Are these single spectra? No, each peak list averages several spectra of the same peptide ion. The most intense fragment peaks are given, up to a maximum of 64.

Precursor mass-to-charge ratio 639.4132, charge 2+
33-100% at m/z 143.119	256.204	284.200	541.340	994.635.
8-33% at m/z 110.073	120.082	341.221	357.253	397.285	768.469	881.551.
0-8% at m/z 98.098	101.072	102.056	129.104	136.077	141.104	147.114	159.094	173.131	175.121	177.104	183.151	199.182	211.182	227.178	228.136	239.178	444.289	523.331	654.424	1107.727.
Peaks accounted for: 147.11: y1+, 357.25: y3+, 444.29: y4+, 541.34: y5+, 654.42: y6+, 768.47: y7+, 881.55: y8+, 994.64: y9+, 1107.73: y10+, 284.20: b2+, 397.29: b3+, 129.10: y1-H2O+, 523.33: y5-H2O+, 143.12: a1+, 256.20: a2+, 199.18: int. LL-CO, 227.18: int. LL, 228.14: int. LN, 341.22: int. LLN
Leading candidate: [+57.0215]-LLLLNIPSPIK, 99%
Chemical formula: C61H108N14O15
Calculated monoisotopic mass: 1276.8119 Da
Bond coverage: 9 of 10
Protein: ATP-dependent RNA helicase HrpA (hrpA, P43329)
Location: 1073-1083
Species: Escherichia coli
Order not shown by the fragments: P9-I10

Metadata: Sample origin: Escherichia coli. Fragmented using HCD.